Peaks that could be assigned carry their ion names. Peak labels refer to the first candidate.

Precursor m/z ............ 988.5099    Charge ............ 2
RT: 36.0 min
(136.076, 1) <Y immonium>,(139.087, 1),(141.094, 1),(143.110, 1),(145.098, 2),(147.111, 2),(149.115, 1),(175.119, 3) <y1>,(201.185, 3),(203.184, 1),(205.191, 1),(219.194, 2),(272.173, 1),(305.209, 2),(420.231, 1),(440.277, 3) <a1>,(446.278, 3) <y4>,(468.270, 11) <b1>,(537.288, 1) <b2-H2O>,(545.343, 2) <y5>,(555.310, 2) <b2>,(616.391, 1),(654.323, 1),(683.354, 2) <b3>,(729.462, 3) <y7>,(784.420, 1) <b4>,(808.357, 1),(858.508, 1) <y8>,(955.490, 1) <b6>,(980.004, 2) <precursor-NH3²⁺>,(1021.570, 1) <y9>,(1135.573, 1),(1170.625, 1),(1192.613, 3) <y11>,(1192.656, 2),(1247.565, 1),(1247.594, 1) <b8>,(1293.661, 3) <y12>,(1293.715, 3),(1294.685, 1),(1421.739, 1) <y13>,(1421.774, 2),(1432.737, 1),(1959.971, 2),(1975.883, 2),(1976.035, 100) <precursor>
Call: [+304.2054]-YSQTGNYELAVALSR (90%)
Formula: C80[13C]7H138N23[15N]O28
Monoisotopic mass: 1975.0318 Da
Explained intensity: 78%
Bond coverage: 10 of 14
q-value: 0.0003
Protein: Dolichyl-diphosphooligosaccharide--protein glycosyltransferase 48 kDa subunit (DDOST, A0ABI7ZZP4)
Location: 266-280
Taxon: Felis catus
Neutral mass: 1975.005 Da
Order not fixed by the main ion series: G5-N6, L9-A10, A12-S14

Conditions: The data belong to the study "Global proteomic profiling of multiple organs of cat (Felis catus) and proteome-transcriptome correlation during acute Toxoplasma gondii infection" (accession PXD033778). This one is from Felis catus. Sample conditions: time: 7 days post-infection. The protease here was trypsin. Instrument for these spectra: TripleTOF 5600.